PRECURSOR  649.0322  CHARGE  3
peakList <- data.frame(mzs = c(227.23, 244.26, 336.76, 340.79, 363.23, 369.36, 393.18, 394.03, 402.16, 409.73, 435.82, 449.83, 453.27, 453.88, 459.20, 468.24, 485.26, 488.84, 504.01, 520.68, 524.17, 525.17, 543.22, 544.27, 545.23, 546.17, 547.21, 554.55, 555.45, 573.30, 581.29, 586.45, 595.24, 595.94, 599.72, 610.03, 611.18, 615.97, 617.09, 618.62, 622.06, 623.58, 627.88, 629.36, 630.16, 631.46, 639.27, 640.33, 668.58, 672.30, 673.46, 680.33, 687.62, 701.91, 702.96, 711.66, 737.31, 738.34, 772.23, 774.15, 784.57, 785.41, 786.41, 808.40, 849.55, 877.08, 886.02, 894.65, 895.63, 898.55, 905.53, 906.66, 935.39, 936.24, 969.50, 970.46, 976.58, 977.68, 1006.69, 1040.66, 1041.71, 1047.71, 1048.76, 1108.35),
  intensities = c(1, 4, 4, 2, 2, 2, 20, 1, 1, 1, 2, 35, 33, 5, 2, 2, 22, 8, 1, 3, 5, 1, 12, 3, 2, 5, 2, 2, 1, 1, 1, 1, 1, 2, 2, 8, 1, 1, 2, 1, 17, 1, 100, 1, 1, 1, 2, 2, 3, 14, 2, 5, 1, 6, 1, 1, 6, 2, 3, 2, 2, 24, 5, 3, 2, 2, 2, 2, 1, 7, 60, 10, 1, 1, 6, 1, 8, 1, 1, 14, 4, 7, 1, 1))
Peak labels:
y5 543.22
y6 +H 680.33
y6++ 340.79
y7 +G 737.31
y8 +A 808.40
y9 +P 905.53
y9++ 453.27
y10 +A 976.58
y10++ 488.84
y11 +A 1047.71
b4 672.30
b5 +L 785.41
b5++ 393.18
b6 +I 898.55
b6++ 449.83
b7 +A 969.50
b7++ 485.26
b8 +A 1040.66
b16++ 886.02
b4 M+1 673.46
y7 M+1 738.34
b5 M+1 786.41
y9 M+1 906.66
b7 M+1 970.46
y10 M+1 977.68
b8 M+1 1041.71
y11 M+1 1048.76
Leading candidate: [+229.1629]-QGEQLIAAPAGHPATVR, very high, 99%
Modified residues: a TMT 6/10/11-plex tag on the N-terminus
Molecular formula: C82[13C]4H142N25[15N]O25
Calculated monoisotopic mass: 1944.0744 Da
Error: +0.2 ppm
Intensity explained: 58%
Neutral mass: 1944.075 Da

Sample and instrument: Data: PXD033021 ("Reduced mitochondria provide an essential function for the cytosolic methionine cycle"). In terms of species, the sample is from Paratrimastix pyriformis. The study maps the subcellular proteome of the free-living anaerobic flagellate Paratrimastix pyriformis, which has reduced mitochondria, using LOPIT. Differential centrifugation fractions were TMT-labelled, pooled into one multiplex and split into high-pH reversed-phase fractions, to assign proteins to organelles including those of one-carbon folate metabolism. Recorded for this sample: material: cells; tmt channels: differential centrifugation subcellular fractions (LOPIT). The digest was prepared with trypsin. Spectra from Orbitrap Fusion, fragmentation method CID. Expect fragment mass errors of up to 0.5 m/z.